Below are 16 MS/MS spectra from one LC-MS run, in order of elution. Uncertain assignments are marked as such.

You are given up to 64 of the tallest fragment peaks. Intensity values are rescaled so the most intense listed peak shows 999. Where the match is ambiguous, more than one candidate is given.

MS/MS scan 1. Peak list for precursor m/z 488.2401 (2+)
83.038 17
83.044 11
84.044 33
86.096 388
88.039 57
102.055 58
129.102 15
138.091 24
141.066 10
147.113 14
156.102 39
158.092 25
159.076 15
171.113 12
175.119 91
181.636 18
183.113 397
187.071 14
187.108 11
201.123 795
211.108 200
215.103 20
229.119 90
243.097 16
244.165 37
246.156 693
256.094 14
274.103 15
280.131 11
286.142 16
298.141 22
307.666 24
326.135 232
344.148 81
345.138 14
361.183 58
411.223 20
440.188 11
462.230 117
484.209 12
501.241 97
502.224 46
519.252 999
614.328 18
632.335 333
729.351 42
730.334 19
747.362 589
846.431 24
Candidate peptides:
- EVDLGTDAR (0.99)
Ion assignments: {"imm E-H2O": 84.044, "imm L/I": 86.096, "imm D": 88.039, "a(1)+": 102.055, "GT-H2O internal": 141.066, "y(1)-NH3+": 158.092, "GT internal": 159.076, "LG internal": 171.113, "y(1)+": 175.119, "DA internal": 187.071, "VD-CO internal": 187.108, "a(2)+": 201.123, "b(2)-H2O+": 211.108, "VD internal": 215.103, "b(2)+": 229.119, "y(2)+": 246.156, "GTD-H2O internal": 256.094, "GTD internal": 274.103, "DLG internal": 286.142, "y(6)-H2O++": 307.666, "b(3)-H2O+": 326.135, "b(3)+": 344.148, "GTDA internal": 345.138, "y(3)+": 361.183, "y(4)+": 462.230, "y(5)-H2O+": 501.241, "y(5)-NH3+": 502.224, "y(5)+": 519.252, "y(6)-H2O+": 614.328, "y(6)+": 632.335, "y(7)-H2O+": 729.351, "y(7)+": 747.362, "y(8)+": 846.431}

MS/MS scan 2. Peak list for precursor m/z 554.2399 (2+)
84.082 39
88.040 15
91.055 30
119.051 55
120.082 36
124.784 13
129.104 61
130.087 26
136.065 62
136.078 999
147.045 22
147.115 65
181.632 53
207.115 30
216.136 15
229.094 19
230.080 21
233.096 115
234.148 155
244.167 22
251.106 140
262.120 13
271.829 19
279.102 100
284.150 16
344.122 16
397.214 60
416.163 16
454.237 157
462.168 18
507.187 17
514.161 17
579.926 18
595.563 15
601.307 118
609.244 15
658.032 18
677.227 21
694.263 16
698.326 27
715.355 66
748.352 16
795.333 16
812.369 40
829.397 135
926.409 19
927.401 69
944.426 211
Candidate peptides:
- YDNNFGYSK (0.99)
Ion assignments: {"imm K-NH3": 84.082, "imm D": 88.040, "imm F": 120.082, "y(1)-H2O+": 129.104, "y(1)-NH3+": 130.087, "imm Y": 136.078, "y(1)+": 147.115, "y(2)-H2O+": 216.136, "DN internal": 230.080, "y(2)+": 234.148, "a(2)+": 251.106, "NF internal": 262.120, "b(2)+": 279.102, "y(3)+": 397.214, "y(4)+": 454.237, "b(4)+": 507.187, "y(5)+": 601.307, "b(6)-NH3+": 694.263, "y(6)-NH3+": 698.326, "y(6)+": 715.355, "y(7)-NH3+": 812.369, "y(7)+": 829.397, "y(8)-H2O+": 926.409, "y(8)-NH3+": 927.401, "y(8)+": 944.426}

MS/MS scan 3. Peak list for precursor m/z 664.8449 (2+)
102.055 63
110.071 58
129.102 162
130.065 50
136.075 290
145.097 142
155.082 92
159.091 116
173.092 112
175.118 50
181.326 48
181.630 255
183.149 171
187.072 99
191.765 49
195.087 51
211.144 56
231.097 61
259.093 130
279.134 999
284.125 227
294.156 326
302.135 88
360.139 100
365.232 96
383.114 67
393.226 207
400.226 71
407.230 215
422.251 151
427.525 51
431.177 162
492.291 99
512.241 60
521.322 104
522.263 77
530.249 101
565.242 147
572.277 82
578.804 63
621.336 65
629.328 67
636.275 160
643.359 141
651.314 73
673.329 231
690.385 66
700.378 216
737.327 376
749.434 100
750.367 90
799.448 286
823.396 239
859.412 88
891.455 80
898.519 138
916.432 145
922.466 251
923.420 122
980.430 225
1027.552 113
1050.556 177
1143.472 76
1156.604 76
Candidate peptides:
- ATEEVVGHVKPY (0.99)
Ion assignments: {"imm E": 102.055, "imm H": 110.071, "imm Y": 136.075, "a(2)+": 145.097, "b(2)-H2O+": 155.082, "b(2)+": 173.092, "GH internal": 195.087, "TE internal": 231.097, "EE internal": 259.093, "y(2)+": 279.134, "b(3)-H2O+": 284.125, "VGH internal": 294.156, "b(3)+": 302.135, "TEE internal": 360.139, "HVK internal": 365.232, "VVGH internal": 393.226, "y(7)++": 400.226, "y(3)+": 407.230, "GHVK internal": 422.251, "b(4)+": 431.177, "b(5)-H2O+": 512.241, "b(5)+": 530.249, "y(10)++": 578.804, "y(11)++": 629.328, "y(5)+": 643.359, "y(6)+": 700.378, "y(7)+": 799.448, "b(8)+": 823.396, "y(8)+": 898.519, "b(9)+": 922.466, "y(9)+": 1027.552, "b(10)+": 1050.556, "y(10)+": 1156.604}

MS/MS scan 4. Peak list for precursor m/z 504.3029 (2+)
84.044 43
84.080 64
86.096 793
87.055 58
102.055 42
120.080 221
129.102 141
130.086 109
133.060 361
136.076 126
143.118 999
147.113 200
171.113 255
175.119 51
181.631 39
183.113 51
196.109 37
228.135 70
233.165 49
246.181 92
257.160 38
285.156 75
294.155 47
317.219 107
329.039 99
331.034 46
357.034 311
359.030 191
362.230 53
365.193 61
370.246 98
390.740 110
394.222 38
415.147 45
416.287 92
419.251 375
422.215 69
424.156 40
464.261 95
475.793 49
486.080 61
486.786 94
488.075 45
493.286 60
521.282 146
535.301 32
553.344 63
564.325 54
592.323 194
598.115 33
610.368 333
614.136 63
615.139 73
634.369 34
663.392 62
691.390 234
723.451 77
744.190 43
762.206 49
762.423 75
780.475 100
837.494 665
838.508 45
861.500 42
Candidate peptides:
- GLGGLGHVAVK (0.99)
Ion assignments: {"imm K-NH3": 84.080, "imm L/I": 86.096, "y(1)-H2O+": 129.102, "y(1)-NH3+": 130.086, "a(2)+": 143.118, "y(1)+": 147.113, "b(2)+": 171.113, "b(3)+": 228.135, "y(2)+": 246.181, "a(4)+": 257.160, "b(4)+": 285.156, "GHV internal": 294.155, "y(3)+": 317.219, "y(7)++": 362.230, "GLGH internal": 365.193, "y(8)++": 390.740, "y(4)+": 416.287, "y(9)++": 419.251, "y(10)++": 475.793, "y(5)+": 553.344, "a(7)+": 564.325, "b(7)+": 592.323, "y(6)+": 610.368, "a(8)+": 663.392, "b(8)+": 691.390, "y(7)+": 723.451, "b(9)+": 762.423, "y(8)+": 780.475, "y(9)+": 837.494, "b(10)+": 861.500}

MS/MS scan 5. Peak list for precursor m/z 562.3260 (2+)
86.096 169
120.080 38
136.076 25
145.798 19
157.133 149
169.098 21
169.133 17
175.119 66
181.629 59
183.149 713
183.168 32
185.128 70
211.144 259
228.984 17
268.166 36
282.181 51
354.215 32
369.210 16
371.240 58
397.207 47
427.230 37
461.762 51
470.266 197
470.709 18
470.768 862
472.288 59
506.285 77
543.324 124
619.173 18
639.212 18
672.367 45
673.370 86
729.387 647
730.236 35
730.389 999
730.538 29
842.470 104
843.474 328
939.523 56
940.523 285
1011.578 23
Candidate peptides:
- LAPIGEATPVR (0.99)
Ion assignments: {"imm L/I": 86.096, "a(2)+": 157.133, "y(1)+": 175.119, "b(2)+": 185.128, "PIG internal": 268.166, "b(3)+": 282.181, "y(3)-NH3+": 354.215, "ATPV internal": 369.210, "y(3)+": 371.240, "PIGE internal": 397.207, "y(9)++": 470.266, "y(4)+": 472.288, "y(5)+": 543.324, "y(6)+": 672.367, "y(7)+": 729.387, "y(8)+": 842.470, "y(9)+": 939.523}

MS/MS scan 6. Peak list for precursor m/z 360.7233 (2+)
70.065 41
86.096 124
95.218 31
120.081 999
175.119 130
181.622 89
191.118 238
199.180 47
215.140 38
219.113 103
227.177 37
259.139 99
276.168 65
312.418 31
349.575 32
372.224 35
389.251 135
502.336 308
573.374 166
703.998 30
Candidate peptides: unassigned

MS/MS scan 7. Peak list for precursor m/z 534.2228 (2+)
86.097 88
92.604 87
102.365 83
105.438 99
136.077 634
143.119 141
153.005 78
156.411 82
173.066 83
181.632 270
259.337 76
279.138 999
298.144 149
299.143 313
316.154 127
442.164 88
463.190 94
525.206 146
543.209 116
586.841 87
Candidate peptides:
- YYDTVM(ox)PY (0.45)
Ion assignments: {"imm Y": 136.077, "y(2)+": 279.138, "a(2)+": 299.143, "b(3)+": 442.164, "b(4)-H2O+": 525.206, "b(4)+": 543.209}

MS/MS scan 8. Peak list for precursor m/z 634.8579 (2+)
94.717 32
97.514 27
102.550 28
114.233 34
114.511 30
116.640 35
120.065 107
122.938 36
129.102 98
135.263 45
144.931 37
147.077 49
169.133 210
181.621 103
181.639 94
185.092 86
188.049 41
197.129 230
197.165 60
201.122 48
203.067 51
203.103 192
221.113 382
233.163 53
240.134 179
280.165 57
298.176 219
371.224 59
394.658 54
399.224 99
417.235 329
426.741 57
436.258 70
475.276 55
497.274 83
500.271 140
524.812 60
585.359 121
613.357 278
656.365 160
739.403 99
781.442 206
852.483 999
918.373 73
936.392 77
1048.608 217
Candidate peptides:
- KEEILPAAPVTT (0.99)
Ion assignments: {"y(1)+": 120.065, "PV-CO internal": 169.133, "PV internal": 197.129, "VT internal": 201.122, "y(2)-H2O+": 203.103, "y(2)+": 221.113, "b(2)-H2O+": 240.134, "PVT-H2O internal": 280.165, "PVT internal": 298.176, "y(4)-H2O+": 399.224, "y(4)+": 417.235, "b(8)++": 426.741, "PAAPV internal": 436.258, "b(9)++": 475.276, "b(4)+": 500.271, "b(10)++": 524.812, "a(5)+": 585.359, "b(5)+": 613.357, "y(7)+": 656.365, "b(7)+": 781.442, "b(8)+": 852.483, "b(10)+": 1048.608}

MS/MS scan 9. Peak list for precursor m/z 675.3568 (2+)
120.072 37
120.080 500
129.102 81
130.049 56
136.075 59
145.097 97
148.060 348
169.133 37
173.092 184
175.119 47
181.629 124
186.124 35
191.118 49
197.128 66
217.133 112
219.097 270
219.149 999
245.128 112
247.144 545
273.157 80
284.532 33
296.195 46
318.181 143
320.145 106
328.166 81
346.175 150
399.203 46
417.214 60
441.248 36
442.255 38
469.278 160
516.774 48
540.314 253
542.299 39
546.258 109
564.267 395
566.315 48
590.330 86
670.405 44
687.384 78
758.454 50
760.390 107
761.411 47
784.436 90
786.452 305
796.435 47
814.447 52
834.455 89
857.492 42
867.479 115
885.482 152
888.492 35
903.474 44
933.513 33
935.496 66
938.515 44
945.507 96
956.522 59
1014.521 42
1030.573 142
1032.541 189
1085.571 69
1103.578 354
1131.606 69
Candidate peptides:
- VFASGKPVPFTAE (0.99)
Ion assignments: {"imm F": 120.080, "y(1)-H2O+": 130.049, "TA-CO internal": 145.097, "y(1)+": 148.060, "PV-CO internal": 169.133, "TA internal": 173.092, "GK internal": 186.124, "PV internal": 197.128, "PF-CO internal": 217.133, "y(2)+": 219.097, "a(2)+": 219.149, "PF internal": 245.128, "b(2)+": 247.144, "SGK internal": 273.157, "b(3)+": 318.181, "y(3)+": 320.145, "PFT-H2O internal": 328.166, "PFT internal": 346.175, "PFTA internal": 417.214, "PVPF internal": 441.248, "b(9)++": 442.255, "y(10)++": 516.774, "PVPFT internal": 542.299, "y(5)-H2O+": 546.258, "y(5)+": 564.267, "b(11)++": 566.315, "b(6)+": 590.330, "b(7)+": 687.384, "a(8)+": 758.454, "y(7)+": 760.390, "b(8)+": 786.452, "y(8)+": 888.492, "y(9)+": 945.507, "y(10)-H2O+": 1014.521, "b(10)+": 1030.573, "y(10)+": 1032.541, "y(11)-H2O+": 1085.571, "y(11)+": 1103.578, "b(11)+": 1131.606}

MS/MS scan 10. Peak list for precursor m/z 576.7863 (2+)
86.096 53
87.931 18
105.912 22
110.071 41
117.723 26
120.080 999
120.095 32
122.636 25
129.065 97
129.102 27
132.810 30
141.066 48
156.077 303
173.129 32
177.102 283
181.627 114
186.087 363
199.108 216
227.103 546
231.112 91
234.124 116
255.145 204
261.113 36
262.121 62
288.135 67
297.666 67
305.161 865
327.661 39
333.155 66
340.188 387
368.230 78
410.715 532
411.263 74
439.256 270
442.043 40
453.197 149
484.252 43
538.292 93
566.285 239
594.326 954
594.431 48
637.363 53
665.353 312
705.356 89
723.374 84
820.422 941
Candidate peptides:
- AGGFPEPEIVH (0.99)
Ion assignments: {"imm L/I": 86.096, "imm H": 110.071, "imm F": 120.080, "b(2)+": 129.065, "y(1)+": 156.077, "b(3)+": 186.087, "PE-CO internal": 199.108, "PE internal": 227.103, "y(2)+": 255.145, "GGF internal": 262.121, "y(5)++": 297.666, "a(4)+": 305.161, "b(4)+": 333.155, "PEI internal": 340.188, "y(3)+": 368.230, "y(7)++": 410.715, "PEIV internal": 439.256, "PEPE internal": 453.197, "y(8)++": 484.252, "PEPEI internal": 566.285, "y(5)+": 594.326, "PEPEIV internal": 665.353, "y(6)-H2O+": 705.356, "y(6)+": 723.374, "y(7)+": 820.422}

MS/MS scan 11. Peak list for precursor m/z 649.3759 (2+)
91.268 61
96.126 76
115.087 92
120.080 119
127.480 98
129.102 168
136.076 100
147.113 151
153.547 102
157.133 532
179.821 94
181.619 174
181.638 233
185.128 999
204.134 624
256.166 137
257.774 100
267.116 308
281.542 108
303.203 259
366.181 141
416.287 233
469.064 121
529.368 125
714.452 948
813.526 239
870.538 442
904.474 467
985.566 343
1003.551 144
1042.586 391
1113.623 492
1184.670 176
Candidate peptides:
- IAAGN(deam)GVGQILVGK (0.99)
Ion assignments: {"y(1)-H2O+": 129.102, "y(1)+": 147.113, "a(2)+": 157.133, "b(2)+": 185.128, "y(2)+": 204.134, "b(3)+": 256.166, "y(3)+": 303.203, "y(4)+": 416.287, "y(5)+": 529.368, "y(7)+": 714.452, "y(8)+": 813.526, "y(9)+": 870.538, "y(10)+": 985.566, "y(11)+": 1042.586, "y(12)+": 1113.623, "y(13)+": 1184.670}

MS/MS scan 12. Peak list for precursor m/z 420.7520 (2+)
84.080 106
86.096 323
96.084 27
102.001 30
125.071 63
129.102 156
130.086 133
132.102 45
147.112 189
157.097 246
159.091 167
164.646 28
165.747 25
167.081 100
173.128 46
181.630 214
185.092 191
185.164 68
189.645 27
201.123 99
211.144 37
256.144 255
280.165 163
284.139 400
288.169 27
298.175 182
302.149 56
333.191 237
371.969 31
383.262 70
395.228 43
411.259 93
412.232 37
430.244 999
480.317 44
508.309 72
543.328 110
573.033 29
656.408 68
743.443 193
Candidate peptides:
- PSLLPWK (0.99)
Ion assignments: {"imm K-NH3": 84.080, "imm L/I": 86.096, "y(1)-H2O+": 129.102, "y(1)-NH3+": 130.086, "y(1)+": 147.112, "a(2)+": 157.097, "imm W": 159.091, "b(2)-H2O+": 167.081, "SL-CO internal": 173.128, "b(2)+": 185.092, "SL internal": 201.123, "LP internal": 211.144, "PW-CO internal": 256.144, "b(3)-H2O+": 280.165, "PW internal": 284.139, "b(3)+": 298.175, "y(2)+": 333.191, "a(4)+": 383.262, "b(4)+": 411.259, "y(3)-H2O+": 412.232, "y(3)+": 430.244, "a(5)+": 480.317, "b(5)+": 508.309, "y(4)+": 543.328, "y(5)+": 656.408, "y(6)+": 743.443}

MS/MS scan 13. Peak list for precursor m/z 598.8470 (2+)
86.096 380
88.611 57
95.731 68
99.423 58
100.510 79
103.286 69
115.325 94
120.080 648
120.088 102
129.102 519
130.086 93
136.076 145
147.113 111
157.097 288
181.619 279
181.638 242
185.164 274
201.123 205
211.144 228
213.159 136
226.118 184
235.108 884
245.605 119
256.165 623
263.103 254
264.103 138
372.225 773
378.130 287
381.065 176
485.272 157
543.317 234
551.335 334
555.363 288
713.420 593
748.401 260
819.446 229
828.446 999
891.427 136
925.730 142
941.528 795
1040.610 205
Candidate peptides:
- GVVLDLGPEGIK (0.99)
Ion assignments: {"imm L/I": 86.096, "a(2)+": 129.102, "y(1)-NH3+": 130.086, "y(1)+": 147.113, "b(2)+": 157.097, "VL-CO internal": 185.164, "VL internal": 213.159, "b(3)+": 256.165, "y(5)+": 543.317, "y(7)+": 713.420, "y(8)+": 828.446, "y(9)+": 941.528, "y(10)+": 1040.610}

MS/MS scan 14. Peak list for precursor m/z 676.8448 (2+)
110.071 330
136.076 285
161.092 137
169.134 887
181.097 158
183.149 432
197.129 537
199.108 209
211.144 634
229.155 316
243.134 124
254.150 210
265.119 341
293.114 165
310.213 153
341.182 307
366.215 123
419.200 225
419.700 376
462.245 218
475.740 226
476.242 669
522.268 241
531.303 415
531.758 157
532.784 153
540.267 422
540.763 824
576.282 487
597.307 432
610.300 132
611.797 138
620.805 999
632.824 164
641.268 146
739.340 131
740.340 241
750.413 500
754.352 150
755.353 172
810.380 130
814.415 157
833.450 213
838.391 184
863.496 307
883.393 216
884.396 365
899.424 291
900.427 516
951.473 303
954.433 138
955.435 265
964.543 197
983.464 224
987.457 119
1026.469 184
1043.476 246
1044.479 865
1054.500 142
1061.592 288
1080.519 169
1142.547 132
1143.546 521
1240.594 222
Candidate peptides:
- IPVGSPFDHLEAA (0.80)
Ion assignments: {"imm H": 110.071, "y(2)+": 161.092, "a(2)+": 183.149, "b(2)+": 211.144, "b(3)+": 310.213, "b(9)++": 475.740, "y(5)-H2O+": 522.268, "y(8)+": 899.424, "y(10)+": 1043.476, "y(11)+": 1142.547}

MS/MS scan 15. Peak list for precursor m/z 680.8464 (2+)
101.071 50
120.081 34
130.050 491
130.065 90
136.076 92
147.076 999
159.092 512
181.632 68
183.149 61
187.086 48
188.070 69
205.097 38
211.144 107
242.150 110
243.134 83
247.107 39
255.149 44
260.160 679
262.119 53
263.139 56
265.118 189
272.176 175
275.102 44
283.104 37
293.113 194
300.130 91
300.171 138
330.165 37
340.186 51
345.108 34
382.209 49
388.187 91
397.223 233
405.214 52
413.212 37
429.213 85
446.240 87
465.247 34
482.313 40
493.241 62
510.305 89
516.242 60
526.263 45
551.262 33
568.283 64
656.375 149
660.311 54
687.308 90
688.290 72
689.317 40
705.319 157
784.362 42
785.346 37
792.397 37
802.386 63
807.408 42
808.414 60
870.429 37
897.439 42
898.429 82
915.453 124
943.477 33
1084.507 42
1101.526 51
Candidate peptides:
- EYLQGNPLWLQ (0.99)
Ion assignments: {"imm Q": 101.071, "y(1)-NH3+": 130.050, "imm Y": 136.076, "y(1)+": 147.076, "imm W": 159.092, "PL-CO internal": 183.149, "PL internal": 211.144, "y(2)-H2O+": 242.150, "y(2)-NH3+": 243.134, "y(2)+": 260.160, "a(2)+": 265.118, "LW-CO internal": 272.176, "b(2)-H2O+": 275.102, "b(2)+": 293.113, "QGN internal": 300.130, "LW internal": 300.171, "GNPL internal": 382.209, "b(3)-H2O+": 388.187, "PLW internal": 397.223, "YLQ internal": 405.214, "LQGN internal": 413.212, "y(3)-NH3+": 429.213, "y(3)+": 446.240, "PLWL internal": 510.305, "b(4)-H2O+": 516.242, "y(5)+": 656.375, "b(6)-H2O+": 687.308, "b(6)-NH3+": 688.290, "b(6)+": 705.319, "b(7)-H2O+": 784.362, "b(7)-NH3+": 785.346, "b(8)-H2O+": 897.439, "b(8)-NH3+": 898.429, "b(8)+": 915.453, "b(9)-NH3+": 1084.507, "b(9)+": 1101.526}

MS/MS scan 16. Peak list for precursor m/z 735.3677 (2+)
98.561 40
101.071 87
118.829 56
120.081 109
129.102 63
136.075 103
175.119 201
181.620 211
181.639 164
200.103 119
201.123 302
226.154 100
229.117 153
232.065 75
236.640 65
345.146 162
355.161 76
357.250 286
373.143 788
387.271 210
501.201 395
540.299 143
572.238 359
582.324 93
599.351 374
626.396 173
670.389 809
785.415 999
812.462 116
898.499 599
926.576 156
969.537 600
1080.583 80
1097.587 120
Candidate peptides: not identified

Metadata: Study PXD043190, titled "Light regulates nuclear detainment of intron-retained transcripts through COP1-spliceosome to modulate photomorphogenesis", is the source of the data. The sample comes from Arabidopsis thaliana. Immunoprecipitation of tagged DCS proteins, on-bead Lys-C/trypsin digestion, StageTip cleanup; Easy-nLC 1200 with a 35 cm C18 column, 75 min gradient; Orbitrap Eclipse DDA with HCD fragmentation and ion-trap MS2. Sample conditions: genotype: DCS1 overexpression (YFP tag); treatment: immunoprecipitation bait DCS1 (YFP tag). The proteins had been digested by trypsin. Note that fragmentation was by HCD.